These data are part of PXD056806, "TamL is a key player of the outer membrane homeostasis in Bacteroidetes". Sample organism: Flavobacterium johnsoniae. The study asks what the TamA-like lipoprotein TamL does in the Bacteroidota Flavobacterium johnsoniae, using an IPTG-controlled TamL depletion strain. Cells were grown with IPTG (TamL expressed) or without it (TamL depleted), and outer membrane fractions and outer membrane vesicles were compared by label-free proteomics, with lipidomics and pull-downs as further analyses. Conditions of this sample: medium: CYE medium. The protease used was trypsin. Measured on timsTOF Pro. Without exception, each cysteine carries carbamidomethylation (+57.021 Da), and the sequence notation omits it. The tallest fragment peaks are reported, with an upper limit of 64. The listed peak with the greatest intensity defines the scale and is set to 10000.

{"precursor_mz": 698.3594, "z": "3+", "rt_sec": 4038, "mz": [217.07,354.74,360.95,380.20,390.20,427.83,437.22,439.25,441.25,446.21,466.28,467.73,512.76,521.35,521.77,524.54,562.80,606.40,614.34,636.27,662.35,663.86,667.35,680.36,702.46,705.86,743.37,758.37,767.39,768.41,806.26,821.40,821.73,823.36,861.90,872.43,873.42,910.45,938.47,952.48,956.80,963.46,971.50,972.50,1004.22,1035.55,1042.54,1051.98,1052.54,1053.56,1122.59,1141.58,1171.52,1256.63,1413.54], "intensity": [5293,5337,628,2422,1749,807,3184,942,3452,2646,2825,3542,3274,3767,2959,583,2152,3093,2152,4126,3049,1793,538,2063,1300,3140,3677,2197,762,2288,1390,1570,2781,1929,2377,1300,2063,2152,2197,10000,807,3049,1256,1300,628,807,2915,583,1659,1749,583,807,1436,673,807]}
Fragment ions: y3 +DQK 390.20; y6 +TYL 767.39; y8 +NA 952.48; y10 +AV 1122.59; b6 758.37; b7 +N 872.43; b8 +V 971.50; b9 +A 1042.54; b9(2+) 521.77; b10 +V 1141.58; b12(2+) +NA 663.86; y7-17 821.40; y8-18(2+) 467.73; b9-18(2+) 512.76; b13-17(2+) 705.86; b8 isotope 972.50
Proposed peptide: KDNLTWNVAVNATYLDQK [very likely]
Chemical formula: C93H145N25O30
Precursor mass error: -1.2 ppm
Protein match: Iron complex outermembrane recepter protein (SAMN05444388_101540, A0A1M5GRV9)
Protein positions: 746-763
Taxon: Flavobacterium johnsoniae
Observed mass: 2092.056 Da
Stretches of unproven order: K1-W6, N11-A12, T13-L15, D16-K18